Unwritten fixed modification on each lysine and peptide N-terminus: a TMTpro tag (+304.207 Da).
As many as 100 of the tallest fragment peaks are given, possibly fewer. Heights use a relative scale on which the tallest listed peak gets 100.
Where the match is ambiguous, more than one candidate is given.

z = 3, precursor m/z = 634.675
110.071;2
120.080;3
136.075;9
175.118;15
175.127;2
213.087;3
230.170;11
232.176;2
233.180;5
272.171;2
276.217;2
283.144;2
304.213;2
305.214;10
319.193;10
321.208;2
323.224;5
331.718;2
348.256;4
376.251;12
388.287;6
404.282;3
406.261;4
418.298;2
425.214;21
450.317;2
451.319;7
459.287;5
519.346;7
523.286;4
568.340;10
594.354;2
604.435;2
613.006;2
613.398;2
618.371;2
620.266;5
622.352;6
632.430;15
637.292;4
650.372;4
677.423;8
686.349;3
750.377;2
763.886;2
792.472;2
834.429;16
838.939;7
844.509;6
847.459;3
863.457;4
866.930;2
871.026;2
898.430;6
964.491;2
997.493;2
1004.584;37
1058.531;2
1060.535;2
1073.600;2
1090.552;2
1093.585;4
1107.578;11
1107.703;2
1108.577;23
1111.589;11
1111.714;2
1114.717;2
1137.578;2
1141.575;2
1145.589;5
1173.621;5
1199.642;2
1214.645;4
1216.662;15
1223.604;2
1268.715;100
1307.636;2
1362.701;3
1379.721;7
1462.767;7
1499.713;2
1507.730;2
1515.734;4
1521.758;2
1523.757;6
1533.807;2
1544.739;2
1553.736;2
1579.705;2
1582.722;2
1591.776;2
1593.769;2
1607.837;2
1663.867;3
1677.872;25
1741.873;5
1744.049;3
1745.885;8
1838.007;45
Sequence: AM(ox)YPDYFSKR
Reliability: 99%
PTMs: oxidation on M2; Share of listed intensity explained: 27%; Bond coverage: 6 of 9; Species: Mus musculus; Order not shown by the fragments: P4-D5, Y6-S8
Peak annotations: 120.080 -> imm. F, 136.075 -> imm. Y, 175.118 -> y1, 304.213 -> y2^2, 305.214 -> cleaved tag, 348.256 -> a1, 376.251 -> b1, 459.287 -> b2-CH4SO, 523.286 -> b2, 622.352 -> b3-CH4SO, 677.423 -> y3-NH3, 686.349 -> b3, 763.886 -> y9^2, 834.429 -> b5-CH4SO, 898.430 -> b5, 997.493 -> b6-CH4SO, 1004.584 -> y5, 1199.642 -> y7-NH3, 1216.662 -> y7, 1362.701 -> y8-NH3, 1379.721 -> y8, 1462.767 -> y9-CH4SO

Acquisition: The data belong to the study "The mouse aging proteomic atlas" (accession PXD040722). Organism: Mus musculus. Enzyme used for proteolysis: trypsin. Source instrument: Orbitrap Fusion Lumos.